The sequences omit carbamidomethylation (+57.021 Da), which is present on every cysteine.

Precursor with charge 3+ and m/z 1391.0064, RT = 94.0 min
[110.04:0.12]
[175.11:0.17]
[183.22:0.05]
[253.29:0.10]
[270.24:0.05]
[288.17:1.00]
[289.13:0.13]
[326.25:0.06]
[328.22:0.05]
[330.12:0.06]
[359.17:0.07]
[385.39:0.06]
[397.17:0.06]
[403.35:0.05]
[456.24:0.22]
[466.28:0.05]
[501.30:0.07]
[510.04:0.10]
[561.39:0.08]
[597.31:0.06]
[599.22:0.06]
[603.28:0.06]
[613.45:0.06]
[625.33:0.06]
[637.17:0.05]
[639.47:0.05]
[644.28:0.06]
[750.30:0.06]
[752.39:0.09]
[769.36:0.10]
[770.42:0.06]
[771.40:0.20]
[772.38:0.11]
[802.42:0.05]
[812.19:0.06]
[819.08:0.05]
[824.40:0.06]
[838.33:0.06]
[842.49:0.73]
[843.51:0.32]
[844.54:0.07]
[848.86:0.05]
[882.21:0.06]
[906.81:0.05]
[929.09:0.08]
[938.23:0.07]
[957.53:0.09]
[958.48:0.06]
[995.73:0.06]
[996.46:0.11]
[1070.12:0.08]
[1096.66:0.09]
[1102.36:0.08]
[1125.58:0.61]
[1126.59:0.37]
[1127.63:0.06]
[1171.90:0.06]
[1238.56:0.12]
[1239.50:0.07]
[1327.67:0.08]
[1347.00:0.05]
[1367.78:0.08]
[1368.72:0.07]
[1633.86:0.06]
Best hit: LRGEPSEGM(ox)LCSFSELGISDDHSGIIELPADAPLGTDIR
Confidence in the match: fairly confident
Other possibilities: n/a
PTMs: oxidation on M9
Chemical formula: C177H284N48O64S2
Monoisotopic mass: 4169.9885 Da
Matched intensity: 67%
Bond coverage: 15 of 38
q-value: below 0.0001
Residues whose order the peaks leave open: L1-E4, P5-E7, G8-E15, L16-I18, S19-D20, H22-I26, E27-L28, P29-A30, P33-L34, G35-T36
Peaks accounted for: 110.04 = H immonium, 175.11 = y1, 288.17 = y2, 403.35 = y3, 456.24 = b4, 561.39 = y5, 752.39 = b7-NH3, 769.36 = b7, 770.42 = b7 M+1, 771.40 = y7, 772.38 = y7 M+1, 824.40 = y8-H2O, 842.49 = y8, 843.51 = y8 M+1, 848.86 = b15^2+, 938.23 = y18^2+, 957.53 = y9, 958.48 = y9 M+1, 995.73 = y19^2+, 1096.66 = y21^2+, 1125.58 = y11, 1126.59 = y11 M+1, 1238.56 = y12 or y24^2+, 1367.78 = y13, 1368.72 = y13 M+1, 1633.86 = y16-NH3

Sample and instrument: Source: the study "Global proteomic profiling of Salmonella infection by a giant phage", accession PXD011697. Species sampled: Salmonella phage SPN3US. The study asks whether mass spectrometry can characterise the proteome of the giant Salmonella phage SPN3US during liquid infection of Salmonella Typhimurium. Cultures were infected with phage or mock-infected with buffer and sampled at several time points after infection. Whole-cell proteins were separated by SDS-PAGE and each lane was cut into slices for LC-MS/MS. The sample: material: cells; medium: M9CA medium with glucose. Digestion enzyme: trypsin. Source instrument: Orbitrap Fusion Lumos. Low-resolution MS/MS; allow 0.5 m/z on fragment masses.